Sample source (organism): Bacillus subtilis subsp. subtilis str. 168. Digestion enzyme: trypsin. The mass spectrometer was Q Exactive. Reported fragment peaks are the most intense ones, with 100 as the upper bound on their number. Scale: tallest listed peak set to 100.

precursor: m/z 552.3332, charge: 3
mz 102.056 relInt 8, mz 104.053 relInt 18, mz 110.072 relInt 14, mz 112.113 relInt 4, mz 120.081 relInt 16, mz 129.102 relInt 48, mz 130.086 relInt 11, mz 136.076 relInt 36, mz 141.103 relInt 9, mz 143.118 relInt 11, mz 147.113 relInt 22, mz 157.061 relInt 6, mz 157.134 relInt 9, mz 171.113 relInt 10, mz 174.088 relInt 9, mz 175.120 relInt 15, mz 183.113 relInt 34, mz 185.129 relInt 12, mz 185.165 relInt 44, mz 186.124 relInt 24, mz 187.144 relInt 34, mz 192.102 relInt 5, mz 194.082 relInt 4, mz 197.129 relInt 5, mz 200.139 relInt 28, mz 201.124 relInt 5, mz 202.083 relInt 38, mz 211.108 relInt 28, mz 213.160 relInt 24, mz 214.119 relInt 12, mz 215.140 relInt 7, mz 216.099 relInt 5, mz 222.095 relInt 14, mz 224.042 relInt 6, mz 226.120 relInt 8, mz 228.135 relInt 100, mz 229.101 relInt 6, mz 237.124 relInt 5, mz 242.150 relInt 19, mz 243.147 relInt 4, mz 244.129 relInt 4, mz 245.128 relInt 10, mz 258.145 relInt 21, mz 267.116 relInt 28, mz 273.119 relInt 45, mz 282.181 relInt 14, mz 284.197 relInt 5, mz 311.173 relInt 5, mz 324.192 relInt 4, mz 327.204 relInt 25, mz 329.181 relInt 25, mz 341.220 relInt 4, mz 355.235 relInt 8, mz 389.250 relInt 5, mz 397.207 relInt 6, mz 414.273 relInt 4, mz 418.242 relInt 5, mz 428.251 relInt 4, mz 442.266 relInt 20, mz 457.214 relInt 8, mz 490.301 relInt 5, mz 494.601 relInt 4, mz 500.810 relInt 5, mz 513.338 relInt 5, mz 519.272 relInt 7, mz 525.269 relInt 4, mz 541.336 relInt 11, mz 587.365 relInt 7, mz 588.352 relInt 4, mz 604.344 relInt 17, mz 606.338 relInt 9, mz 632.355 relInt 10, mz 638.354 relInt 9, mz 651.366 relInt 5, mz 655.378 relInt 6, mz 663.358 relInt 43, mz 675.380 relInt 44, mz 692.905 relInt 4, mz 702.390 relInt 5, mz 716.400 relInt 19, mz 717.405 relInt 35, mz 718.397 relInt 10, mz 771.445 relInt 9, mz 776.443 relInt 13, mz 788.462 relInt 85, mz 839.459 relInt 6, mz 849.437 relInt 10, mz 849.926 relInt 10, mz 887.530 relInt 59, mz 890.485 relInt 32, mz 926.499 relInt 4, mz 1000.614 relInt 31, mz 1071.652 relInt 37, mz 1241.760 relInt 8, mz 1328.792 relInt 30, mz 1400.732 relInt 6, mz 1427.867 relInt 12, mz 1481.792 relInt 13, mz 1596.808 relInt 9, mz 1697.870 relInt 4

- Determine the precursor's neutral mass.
  By the relation M = (m/z − 1.00728) × 3, M is 1653.978 Da.

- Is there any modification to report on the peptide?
  No modifications to list.

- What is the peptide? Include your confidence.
  LNVSGLALVIANTNKK
ID confidence: 99%

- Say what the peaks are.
  129.102 is y_1-H2O, 130.086 is y_1-NH3, 147.113 is y_1, 200.139 is a_2, 211.108 is b_2-NH3, 226.120 is internal VSG-H2O, 228.135 is b_2, 242.150 is internal GLA, 244.129 is internal VSG, 258.145 is internal SGL, 284.197 is internal ALV, 327.204 is b_3, 329.181 is internal SGLA, 355.235 is internal GLAL, 389.250 is y_3, 397.207 is b_4-NH3, 490.301 is y_4, 500.810 is y_9^2, 604.344 is y_5, 638.354 is b_7-NH3, 655.378 is b_7, 675.380 is y_6, 771.445 is y_15^2, 788.462 is y_7, 887.530 is y_8, 1000.614 is y_9, 1071.652 is y_10, 1241.760 is y_12, 1328.792 is y_13, 1427.867 is y_14

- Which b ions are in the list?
  b2, b3 and b7.

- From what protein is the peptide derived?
  Galactokinase (galK, P39574), residues 201 to 216.

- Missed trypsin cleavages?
  missed=1; after K15.

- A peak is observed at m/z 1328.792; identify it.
  The ion observed at m/z 1328.792 is y_13. It represents the last 13 residues (SGLALVIANTNKK), charge 1+.